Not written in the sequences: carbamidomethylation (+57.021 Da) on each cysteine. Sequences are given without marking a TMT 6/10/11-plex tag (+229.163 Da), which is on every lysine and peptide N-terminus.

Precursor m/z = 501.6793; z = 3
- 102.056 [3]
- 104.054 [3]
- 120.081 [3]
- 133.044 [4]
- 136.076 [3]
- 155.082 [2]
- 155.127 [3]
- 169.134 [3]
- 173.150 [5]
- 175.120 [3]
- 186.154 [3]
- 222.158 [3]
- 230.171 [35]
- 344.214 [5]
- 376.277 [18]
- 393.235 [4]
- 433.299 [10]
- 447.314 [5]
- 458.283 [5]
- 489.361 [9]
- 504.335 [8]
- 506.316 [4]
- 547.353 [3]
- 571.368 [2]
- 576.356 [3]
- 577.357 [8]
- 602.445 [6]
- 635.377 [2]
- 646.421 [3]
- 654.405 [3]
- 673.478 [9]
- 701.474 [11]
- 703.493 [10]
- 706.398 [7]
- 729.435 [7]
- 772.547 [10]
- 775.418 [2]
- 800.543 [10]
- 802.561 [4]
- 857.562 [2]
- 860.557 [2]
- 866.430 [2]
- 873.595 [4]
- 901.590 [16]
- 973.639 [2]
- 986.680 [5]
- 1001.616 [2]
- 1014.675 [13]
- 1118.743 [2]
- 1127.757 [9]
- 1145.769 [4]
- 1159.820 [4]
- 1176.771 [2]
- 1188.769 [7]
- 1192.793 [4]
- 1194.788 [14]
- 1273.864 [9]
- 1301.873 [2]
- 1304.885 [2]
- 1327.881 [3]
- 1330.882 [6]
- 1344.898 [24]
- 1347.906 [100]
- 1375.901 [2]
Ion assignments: 230.171 is cleaved tag; 344.214 is b(1); 376.277 is y(1); 489.361 is y(2); 602.445 is y(3); 673.478 is a(2); 701.474 is b(2); 703.493 is y(4); 772.547 is a(3); 800.543 is b(3); 802.561 is y(5); 873.595 is a(4); 901.590 is b(4); 986.680 is a(5); 1014.675 is b(5); 1127.757 is b(6); 1159.820 is y(6)
Proposed peptide: NKVTLLK [very strong]
Mass error: -0.2 ppm; Backbone bonds with an ion: 6 of 6; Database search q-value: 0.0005; Taxon: Cupriavidus necator; Measured neutral mass: 1502.016 Da; Order not shown by the fragments: none

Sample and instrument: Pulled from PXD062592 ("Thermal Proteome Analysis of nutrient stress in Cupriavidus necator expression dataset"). The material is from Cupriavidus necator H16. Experimental condition: strain: H16; material: cells. Protein digestion was performed with trypsin. The mass spectrometer was Q Exactive. The peak lists were processed by MaxQuant, which moves fragments of known charge to their 1+ m/z.